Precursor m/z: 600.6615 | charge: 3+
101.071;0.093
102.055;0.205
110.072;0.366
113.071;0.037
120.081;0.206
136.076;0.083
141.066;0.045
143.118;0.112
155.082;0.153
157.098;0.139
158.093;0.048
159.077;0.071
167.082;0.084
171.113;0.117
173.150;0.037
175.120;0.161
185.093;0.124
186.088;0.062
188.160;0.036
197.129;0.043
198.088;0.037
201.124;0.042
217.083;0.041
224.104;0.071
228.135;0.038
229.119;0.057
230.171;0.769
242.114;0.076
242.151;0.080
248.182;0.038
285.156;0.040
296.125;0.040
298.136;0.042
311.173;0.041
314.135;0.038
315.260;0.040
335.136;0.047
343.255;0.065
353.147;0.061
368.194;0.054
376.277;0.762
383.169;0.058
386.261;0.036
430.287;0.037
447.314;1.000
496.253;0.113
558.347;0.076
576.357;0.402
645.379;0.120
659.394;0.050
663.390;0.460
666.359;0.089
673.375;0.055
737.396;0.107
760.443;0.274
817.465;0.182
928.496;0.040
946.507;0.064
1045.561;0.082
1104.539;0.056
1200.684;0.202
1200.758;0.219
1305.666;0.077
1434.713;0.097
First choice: GAGTGGLGLAVEGPSEAK(+229.16) (0.99)
Calculated monoisotopic mass: 1798.9628 Da
Bond coverage: 8 of 17
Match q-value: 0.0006
From protein: Filamin-A (FLNA, P21333)
Protein positions: 1382-1399
Species: Homo sapiens
Measured neutral mass: 1798.963 Da
Annotation: 376.277 y1 +K(+229.16); 447.314 y2 +A; 576.357 y3 +E; 663.390 y4 +S; 760.443 y5 +P; 817.465 y6 +G; 946.507 y7 +E; 186.088 b3 +GAG; 430.287 y2-NH3; 558.347 y3-H2O; 645.379 y4-H2O; 928.496 y7-H2O; 383.169 b6-H2O; 496.253 b7-H2O; 666.359 b9-H2O; 737.396 b10-H2O; 101.071 a2; 158.093 a3; 141.066 int(GT-H2O); 143.118 int(GL-CO); 155.082 int(GP); 157.098 int(PS-CO); 159.077 int(GT); 167.082 int(PS-H2O); 171.113 int(GL); 185.093 int(PS); 201.124 int(VE-CO); 217.083 int(SE); 224.104 int(GPS-H2O); 228.135 int(GGL); 229.119 int(VE); 242.114 int(GPS); 242.151 int(GLA); 285.156 int(GGLG); 296.125 int(PSE-H2O); 314.135 int(PSE); 102.055 E immonium; 230.171 whole tag

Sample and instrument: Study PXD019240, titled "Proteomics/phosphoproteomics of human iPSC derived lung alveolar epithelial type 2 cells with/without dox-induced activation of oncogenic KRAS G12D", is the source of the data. The sample was obtained from Homo sapiens. Sample conditions: strain: iPSC line with NKX2-1 GFP and SFTPC tdTomato reporters; material: iPSC-derived alveolar epithelial type 2 cells; genotype: doxycycline-inducible KRAS G12D in AAVS1; extract: whole proteome; tmt mix: doxycycline vs vehicle. Protease for the digest: trypsin. Acquisition was done on Q Exactive HF-X. Fragment peaks have been charge-reduced to 1+ wherever their charge could be determined.